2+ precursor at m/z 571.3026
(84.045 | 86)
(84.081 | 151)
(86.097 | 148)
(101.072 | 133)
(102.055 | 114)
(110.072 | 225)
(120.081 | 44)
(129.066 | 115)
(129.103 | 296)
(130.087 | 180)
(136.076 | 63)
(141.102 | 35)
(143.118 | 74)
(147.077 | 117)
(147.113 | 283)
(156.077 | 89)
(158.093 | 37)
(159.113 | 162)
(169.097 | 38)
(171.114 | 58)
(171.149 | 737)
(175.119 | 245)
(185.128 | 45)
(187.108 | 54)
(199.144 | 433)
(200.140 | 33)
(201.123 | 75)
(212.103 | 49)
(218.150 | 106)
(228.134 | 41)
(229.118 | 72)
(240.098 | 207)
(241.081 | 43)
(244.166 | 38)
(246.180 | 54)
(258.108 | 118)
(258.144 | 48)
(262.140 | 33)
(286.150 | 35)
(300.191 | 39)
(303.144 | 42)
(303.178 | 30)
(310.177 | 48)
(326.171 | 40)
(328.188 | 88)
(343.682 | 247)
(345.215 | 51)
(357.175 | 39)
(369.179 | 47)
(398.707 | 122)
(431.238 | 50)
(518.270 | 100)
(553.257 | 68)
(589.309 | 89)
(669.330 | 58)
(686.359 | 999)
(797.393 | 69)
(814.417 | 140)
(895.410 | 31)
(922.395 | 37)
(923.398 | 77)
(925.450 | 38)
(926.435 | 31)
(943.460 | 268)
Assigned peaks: 175.12 y1+ +R, 303.18 y2+ +Q, 431.24 y3+ +Q, 518.27 y4+ +S, 589.31 y5+ +A, 686.36 y6+ +P, 343.68 y6++, 814.42 y7+ +Q, 943.46 y8+ +E, 199.14 b2+ +VV, 328.19 b3+ +E, 158.09 y1-NH3+, 286.15 y2-NH3+, 669.33 y6-NH3+, 797.39 y7-NH3+, 398.71 y7-H2O++, 925.45 y8-H2O+, 926.44 y8-NH3+, 310.18 b3-H2O+, 171.15 a2+, 300.19 a3+, 141.10 internal-PA-CO, 169.10 internal-PA, 201.12 internal-VE-CO, 229.12 internal-VE, 240.10 internal-EQ-H2O, 258.11 internal-EQ, 357.18 internal-VEQ, 84.05 imm. E-H2O, 101.07 imm. Q, 102.06 imm. E
Interpretation: VVEQPASQQR (prob. 0.99)
Mods: none | Elemental formula: C47H80N16O17 | Error: +1.7 ppm | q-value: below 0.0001

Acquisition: The study's record names Caenorhabditis elegans and Homo sapiens. The digestion used trypsin. The instrument was Q Exactive HF, and the fragmentation method was HCD.